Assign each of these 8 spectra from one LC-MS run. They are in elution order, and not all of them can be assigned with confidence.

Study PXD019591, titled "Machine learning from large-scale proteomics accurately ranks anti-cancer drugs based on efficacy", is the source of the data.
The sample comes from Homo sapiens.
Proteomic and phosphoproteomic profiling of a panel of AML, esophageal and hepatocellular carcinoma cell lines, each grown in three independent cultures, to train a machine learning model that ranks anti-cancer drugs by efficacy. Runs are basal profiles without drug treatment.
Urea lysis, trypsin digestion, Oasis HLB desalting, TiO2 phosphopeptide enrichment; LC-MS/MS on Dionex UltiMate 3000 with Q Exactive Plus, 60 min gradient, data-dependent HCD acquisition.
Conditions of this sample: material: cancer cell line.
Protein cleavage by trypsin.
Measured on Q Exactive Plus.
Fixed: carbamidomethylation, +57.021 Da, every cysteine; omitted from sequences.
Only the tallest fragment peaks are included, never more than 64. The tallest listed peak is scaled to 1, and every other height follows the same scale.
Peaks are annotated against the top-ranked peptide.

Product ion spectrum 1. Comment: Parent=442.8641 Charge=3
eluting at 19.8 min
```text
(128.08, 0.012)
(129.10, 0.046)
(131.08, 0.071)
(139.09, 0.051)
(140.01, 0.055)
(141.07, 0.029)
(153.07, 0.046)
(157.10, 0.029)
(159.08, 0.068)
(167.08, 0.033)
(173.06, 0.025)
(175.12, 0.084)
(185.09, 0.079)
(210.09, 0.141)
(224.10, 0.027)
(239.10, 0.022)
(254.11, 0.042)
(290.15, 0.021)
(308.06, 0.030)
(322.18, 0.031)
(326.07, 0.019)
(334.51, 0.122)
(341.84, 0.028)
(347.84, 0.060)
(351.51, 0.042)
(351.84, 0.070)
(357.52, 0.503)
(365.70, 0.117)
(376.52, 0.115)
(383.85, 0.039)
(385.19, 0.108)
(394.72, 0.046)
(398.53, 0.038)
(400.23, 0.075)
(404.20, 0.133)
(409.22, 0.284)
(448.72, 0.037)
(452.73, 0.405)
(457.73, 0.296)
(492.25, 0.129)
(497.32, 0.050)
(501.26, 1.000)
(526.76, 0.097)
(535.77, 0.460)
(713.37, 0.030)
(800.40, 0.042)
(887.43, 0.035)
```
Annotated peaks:
131.08	a2
141.07	b2-18
157.10	internal PS-28
159.08	b2
167.08	internal PS-18
175.12	y1
185.09	internal PS
308.06	b3-18
322.18	y5^2
326.07	b3
334.51	y9^3
365.70	y6^2
400.23	y3
409.22	y7^2
452.73	y8^2
492.25	y9-18^2
501.26	y9^2
535.77	y10-98^2
713.37	y6-17
800.40	y7-17
887.43	y8-17
Matches:
1. GTS(+79.97)PSSSSRPQR | 99%
Organism: Homo sapiens

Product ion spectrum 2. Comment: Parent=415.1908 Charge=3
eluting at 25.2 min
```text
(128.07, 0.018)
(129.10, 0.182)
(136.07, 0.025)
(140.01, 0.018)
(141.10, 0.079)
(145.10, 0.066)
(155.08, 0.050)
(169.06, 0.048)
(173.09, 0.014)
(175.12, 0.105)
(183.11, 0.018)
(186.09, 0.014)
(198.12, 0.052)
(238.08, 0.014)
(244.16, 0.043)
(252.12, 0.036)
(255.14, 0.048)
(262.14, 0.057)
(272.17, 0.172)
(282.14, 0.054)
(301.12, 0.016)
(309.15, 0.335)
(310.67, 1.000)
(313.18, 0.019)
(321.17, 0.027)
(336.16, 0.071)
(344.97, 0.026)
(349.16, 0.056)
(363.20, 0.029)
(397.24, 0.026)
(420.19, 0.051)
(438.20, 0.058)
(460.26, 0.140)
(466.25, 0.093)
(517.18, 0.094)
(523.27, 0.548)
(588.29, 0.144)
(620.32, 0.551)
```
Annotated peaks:
145.10	internal TA-28
155.08	internal PG
169.06	b2-17
173.09	internal TA
175.12	y1
186.09	b2
255.14	y2-17
262.14	y5^2
272.17	y2
310.67	y6^2
349.16	internal PGGH
466.25	y4
523.27	y5
620.32	y6
Matches:
1. QGS(+79.97)VTAPGGHPR | 60%
2. QGSVT(+79.97)APGGHPR | 40%
The site of the modification is ambiguous.
Organism: Homo sapiens

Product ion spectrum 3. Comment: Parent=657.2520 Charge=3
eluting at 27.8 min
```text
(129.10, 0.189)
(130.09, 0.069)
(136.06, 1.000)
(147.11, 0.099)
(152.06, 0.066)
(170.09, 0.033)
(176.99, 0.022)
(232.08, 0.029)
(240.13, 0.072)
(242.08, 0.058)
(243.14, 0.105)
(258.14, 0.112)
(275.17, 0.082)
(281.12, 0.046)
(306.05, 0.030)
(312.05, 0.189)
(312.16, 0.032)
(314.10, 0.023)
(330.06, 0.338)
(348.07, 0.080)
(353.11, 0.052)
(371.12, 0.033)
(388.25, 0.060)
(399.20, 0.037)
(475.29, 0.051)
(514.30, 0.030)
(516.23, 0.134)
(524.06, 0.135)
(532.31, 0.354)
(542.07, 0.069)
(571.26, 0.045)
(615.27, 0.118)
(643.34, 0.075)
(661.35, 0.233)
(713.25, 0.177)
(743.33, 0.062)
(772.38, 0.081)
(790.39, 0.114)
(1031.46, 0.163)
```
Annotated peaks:
129.10	y1-18
130.09	y1-17
147.11	y1
243.14	b2
258.14	y2-17
275.17	y2
312.16	b3-98
388.25	y3
399.20	b4-98
475.29	y4
514.30	y5-18
516.23	y10-98^2
532.31	y5
615.27	b6-98
643.34	y6-18
661.35	y6
713.25	b6
743.33	b7-98
772.38	y7-18
790.39	y7
1031.46	y10-98
Matches:
1. KNS(+79.97)STDQGS(+79.97)DEEGSLQK | 60%
2. KNSS(+79.97)TDQGS(+79.97)DEEGSLQK | 35%
3. KNSST(+79.97)DQGS(+79.97)DEEGSLQK | 5%
The site of the modification is ambiguous.
Organism: Homo sapiens

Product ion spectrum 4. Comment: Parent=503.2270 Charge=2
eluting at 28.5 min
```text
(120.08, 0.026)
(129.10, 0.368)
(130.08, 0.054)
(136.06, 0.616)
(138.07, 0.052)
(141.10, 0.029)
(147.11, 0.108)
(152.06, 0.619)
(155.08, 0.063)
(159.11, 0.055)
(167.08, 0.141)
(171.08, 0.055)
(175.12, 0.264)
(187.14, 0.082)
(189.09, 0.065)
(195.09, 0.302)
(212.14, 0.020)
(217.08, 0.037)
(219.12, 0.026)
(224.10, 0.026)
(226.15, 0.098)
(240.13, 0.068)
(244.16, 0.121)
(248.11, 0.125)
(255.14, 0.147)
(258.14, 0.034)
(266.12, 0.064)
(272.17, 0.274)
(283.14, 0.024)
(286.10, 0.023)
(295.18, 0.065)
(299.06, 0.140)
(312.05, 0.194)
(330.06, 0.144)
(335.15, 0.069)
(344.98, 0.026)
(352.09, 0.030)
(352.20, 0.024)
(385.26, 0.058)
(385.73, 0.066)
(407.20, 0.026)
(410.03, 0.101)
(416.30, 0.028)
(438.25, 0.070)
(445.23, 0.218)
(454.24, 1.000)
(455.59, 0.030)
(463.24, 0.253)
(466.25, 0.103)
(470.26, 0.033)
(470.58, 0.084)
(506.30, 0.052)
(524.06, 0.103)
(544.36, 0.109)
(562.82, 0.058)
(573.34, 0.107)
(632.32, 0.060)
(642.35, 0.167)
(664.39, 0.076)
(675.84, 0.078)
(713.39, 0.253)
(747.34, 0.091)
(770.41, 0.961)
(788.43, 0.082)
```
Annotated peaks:
171.08	internal ST-18
175.12	y1
189.09	internal ST
195.09	b2
248.11	b3-18
255.14	y2-17
266.12	b3
272.17	y2
335.15	b4-98
385.26	y3
454.24	precursor-98^2
573.34	y5
642.35	y6-98
713.39	y7-98
770.41	y8-98
Matches:
1. HGAS(+79.97)STLPR | 95%
Organism: Homo sapiens

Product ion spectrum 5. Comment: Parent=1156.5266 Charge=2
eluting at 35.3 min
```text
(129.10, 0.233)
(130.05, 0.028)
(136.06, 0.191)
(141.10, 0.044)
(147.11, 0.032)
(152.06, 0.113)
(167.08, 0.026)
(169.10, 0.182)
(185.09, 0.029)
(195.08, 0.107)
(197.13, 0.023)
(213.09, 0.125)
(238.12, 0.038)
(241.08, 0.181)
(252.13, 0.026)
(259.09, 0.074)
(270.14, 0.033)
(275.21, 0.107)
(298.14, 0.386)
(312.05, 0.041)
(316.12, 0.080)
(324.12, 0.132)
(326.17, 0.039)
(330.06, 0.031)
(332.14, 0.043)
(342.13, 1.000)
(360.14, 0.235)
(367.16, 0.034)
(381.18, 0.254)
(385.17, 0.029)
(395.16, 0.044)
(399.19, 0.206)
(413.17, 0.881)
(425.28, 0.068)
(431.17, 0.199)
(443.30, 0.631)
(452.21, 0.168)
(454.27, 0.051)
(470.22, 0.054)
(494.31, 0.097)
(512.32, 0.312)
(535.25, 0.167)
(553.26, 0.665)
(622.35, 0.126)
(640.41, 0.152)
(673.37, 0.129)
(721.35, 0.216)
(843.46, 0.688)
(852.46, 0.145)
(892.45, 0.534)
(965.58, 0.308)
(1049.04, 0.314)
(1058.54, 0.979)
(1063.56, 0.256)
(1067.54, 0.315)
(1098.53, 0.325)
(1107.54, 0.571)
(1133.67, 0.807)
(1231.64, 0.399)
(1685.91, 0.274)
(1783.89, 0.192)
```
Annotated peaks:
129.10	y1-18
130.05	b1
141.10	internal AP-28
147.11	y1
169.10	internal AP
197.13	internal PV
241.08	b2-18
252.13	internal TAP-18
259.09	b2
270.14	internal TAP
275.21	y2
298.14	internal PAE
332.14	a3
342.13	b3-18
360.14	b3
399.19	internal ETAP
413.17	b4-18
431.17	b4
443.30	y4
454.27	internal PVEK
470.22	internal PAETA
512.32	y5-98
622.35	internal PAPVEK
640.41	y6-98
721.35	y6-17
892.45	y17-98^2
965.58	y9-98
1063.56	y9
1107.54	precursor-98^2
1133.67	y11-98
1231.64	y11
1783.89	y17-98
Matches:
1. (+42.01)-SETAPAETAT(+79.97)PAPVEKS(+79.97)PAKK | 50%
2. (+42.01)-SETAPAET(+79.97)ATPAPVEKS(+79.97)PAKK | 45%
The site of the modification is ambiguous.
Organism: Homo sapiens

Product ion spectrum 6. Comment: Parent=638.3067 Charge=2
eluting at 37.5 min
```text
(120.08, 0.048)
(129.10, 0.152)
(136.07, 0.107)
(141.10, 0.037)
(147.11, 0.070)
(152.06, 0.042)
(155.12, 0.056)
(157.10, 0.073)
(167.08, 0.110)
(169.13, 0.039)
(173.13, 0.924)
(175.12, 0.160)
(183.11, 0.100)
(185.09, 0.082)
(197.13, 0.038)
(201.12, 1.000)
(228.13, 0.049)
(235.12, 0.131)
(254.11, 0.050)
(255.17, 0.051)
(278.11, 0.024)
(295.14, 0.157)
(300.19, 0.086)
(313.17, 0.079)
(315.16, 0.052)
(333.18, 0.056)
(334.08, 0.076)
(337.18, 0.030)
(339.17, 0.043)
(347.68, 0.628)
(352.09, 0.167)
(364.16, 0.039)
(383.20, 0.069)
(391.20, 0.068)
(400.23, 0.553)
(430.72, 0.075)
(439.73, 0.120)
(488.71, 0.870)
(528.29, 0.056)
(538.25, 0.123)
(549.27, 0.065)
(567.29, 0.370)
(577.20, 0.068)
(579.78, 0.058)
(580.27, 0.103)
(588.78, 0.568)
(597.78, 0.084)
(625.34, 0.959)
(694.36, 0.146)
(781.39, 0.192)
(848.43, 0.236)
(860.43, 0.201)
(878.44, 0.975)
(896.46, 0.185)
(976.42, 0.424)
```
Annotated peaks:
157.10	internal PS-28
167.08	internal PS-18
169.13	internal VP-28
173.13	a2
175.12	y1
183.11	b2-18
185.09	internal PS
197.13	internal VP
201.12	b2
300.19	b3
313.17	y5^2
334.08	internal PSS(+79.97)-18
347.68	y6-98^2
352.09	internal PSS(+79.97)
383.20	y3-17
391.20	y7-98^2
400.23	y3
439.73	y8-98^2
488.71	y8^2
528.29	y4
538.25	y9^2
577.20	internal PSS(+79.97)PQ
625.34	y5
694.36	y6-98
781.39	y7-98
878.44	y8-98
976.42	y8
Matches:
1. SIVPSS(+79.97)PQPQR | 98%
Organism: Homo sapiens

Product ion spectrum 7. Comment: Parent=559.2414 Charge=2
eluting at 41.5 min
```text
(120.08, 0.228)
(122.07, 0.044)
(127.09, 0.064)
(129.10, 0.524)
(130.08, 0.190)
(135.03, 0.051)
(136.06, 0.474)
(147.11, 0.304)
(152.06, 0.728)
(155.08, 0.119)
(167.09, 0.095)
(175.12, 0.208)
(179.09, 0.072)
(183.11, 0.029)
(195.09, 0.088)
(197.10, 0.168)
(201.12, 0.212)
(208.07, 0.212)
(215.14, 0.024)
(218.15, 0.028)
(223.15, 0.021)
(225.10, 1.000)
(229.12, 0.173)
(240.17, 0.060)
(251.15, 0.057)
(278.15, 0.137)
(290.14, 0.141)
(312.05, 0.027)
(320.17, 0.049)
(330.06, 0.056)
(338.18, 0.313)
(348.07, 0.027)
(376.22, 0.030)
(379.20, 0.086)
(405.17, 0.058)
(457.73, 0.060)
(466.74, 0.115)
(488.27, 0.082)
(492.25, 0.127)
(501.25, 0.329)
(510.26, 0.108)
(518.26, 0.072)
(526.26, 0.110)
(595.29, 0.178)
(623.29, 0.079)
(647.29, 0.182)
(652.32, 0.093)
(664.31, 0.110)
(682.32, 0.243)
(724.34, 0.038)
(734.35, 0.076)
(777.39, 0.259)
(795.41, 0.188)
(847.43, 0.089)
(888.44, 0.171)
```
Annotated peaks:
120.08	imm F
129.10	y1-18
130.08	y1-17
147.11	y1
197.10	a2
225.10	b2
278.15	y2
320.17	b3-18
338.18	b3
379.20	y3
466.74	y8-98^2
510.26	precursor-98^2
526.26	y4
595.29	y5-98
682.32	y6-98
795.41	y7-98
Matches:
1. SHLSS(+79.97)FTMK | 60%
2. SHLS(+79.97)SFTMK | 40%
The site of the modification is ambiguous.
Organism: Homo sapiens

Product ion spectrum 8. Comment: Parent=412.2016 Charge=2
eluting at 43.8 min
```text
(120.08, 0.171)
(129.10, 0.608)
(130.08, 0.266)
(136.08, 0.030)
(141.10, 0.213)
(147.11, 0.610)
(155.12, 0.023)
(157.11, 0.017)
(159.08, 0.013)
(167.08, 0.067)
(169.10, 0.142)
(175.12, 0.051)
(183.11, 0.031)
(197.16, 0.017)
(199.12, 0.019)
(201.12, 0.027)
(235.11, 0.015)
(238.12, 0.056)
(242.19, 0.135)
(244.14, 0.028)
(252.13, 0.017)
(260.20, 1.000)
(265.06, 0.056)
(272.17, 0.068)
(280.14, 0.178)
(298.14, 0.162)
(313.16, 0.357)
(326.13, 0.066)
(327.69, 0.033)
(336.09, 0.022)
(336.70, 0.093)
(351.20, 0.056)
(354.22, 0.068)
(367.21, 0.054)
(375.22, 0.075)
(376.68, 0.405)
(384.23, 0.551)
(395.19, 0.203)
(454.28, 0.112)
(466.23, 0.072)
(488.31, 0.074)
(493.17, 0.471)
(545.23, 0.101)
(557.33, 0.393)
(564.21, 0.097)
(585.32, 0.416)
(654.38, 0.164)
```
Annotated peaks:
129.10	y1-18
130.08	y1-17
141.10	a2
147.11	y1
169.10	b2
238.12	b3-98
242.19	y2-18
260.20	y2
265.06	internal PS(+79.97)
327.69	y6-98^2
336.09	b3
351.20	b4-98
375.22	y3
376.68	y6^2
466.23	b5-98
488.31	y4
493.17	internal PS(+79.97)LD
557.33	y5-98
564.21	b5
654.38	y6-98
Matches:
1. APS(+79.97)LDIK | 99%
Organism: Homo sapiens